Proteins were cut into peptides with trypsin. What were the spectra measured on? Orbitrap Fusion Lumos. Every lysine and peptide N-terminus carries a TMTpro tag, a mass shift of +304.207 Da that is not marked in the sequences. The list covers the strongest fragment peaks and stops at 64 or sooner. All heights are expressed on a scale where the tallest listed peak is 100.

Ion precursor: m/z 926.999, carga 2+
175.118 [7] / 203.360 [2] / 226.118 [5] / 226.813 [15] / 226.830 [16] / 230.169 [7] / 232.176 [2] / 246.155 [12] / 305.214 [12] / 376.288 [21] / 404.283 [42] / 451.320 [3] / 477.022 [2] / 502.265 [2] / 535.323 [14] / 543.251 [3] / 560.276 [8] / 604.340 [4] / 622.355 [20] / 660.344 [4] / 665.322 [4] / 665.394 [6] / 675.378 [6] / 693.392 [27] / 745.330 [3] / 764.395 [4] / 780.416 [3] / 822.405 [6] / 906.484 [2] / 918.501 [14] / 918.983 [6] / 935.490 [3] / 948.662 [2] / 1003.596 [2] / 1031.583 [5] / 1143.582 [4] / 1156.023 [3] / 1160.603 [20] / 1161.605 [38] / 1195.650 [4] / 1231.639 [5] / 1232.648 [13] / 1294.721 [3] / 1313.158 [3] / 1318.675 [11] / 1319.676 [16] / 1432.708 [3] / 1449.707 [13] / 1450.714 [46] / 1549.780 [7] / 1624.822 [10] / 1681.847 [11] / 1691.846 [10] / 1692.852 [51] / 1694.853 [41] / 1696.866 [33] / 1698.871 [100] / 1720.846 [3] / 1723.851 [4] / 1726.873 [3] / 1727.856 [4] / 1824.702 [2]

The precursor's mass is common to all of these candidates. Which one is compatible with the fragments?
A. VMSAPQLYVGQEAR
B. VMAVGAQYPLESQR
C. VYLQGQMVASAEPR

A

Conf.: 99%
Identified fragments:
175.118 → y1
246.155 → y2
560.276 → y5
822.405 → y7
935.490 → y8
1160.603 → y10
1231.639 → y11
1318.675 → y12
1449.707 → y13
404.283 → b1
535.323 → b2
622.355 → b3
693.392 → b4
918.501 → b6
1031.583 → b7
543.251 → y5-NH3
1143.582 → y10-NH3
604.340 → b3-H2O
675.378 → b4-H2O
376.288 → a1
665.394 → a4
1003.596 → a7
502.265 → int PQLY
305.214 → intact tag
1319.676 → y12 iso1